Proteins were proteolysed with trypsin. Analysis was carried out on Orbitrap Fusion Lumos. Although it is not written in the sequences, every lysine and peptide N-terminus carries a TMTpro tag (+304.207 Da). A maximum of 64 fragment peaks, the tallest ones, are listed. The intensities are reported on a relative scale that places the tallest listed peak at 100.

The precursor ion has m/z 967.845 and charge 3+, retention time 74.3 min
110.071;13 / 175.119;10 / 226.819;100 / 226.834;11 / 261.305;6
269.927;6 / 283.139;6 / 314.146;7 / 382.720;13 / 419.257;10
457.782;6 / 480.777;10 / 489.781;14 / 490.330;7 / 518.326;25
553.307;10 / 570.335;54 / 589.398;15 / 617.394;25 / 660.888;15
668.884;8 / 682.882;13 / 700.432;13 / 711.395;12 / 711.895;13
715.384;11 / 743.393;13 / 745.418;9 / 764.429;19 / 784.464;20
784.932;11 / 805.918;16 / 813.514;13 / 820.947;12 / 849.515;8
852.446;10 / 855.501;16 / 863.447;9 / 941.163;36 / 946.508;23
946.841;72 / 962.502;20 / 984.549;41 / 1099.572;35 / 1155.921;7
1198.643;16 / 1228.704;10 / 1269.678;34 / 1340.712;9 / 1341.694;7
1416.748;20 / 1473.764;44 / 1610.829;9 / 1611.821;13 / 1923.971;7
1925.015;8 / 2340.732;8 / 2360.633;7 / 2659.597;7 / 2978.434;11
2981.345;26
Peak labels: 110.071 imm(H), 175.119 y1, 283.139 internal PAN, 314.146 internal AQN, 419.257 b1, 490.330 a2, 518.326 b2, 553.307 y5-NH3, 570.335 y5, 589.398 a3, 617.394 b3, 700.432 b4-CH4SO, 743.393 b11++, 764.429 b4, 784.464 y7, 805.918 y15++, 813.514 b5-CH4SO, 852.446 b13++, 855.501 y8, 946.508 parent-CH4SO+++, 946.841 parent-CH4SO+++ 13C, 984.549 y9, 1099.572 y10, 1198.643 y11, 1269.678 y12, 1416.748 y13, 1473.764 y14, 1610.829 y15, 1611.821 y15 13C, 1923.971 y18
Leading candidate: NVVM[Oxidation]ITAQNHGFAVDEATLPANLR (99%)
Theoretical neutral mass: 2900.5139 Da
Bonds covered: 16 of 23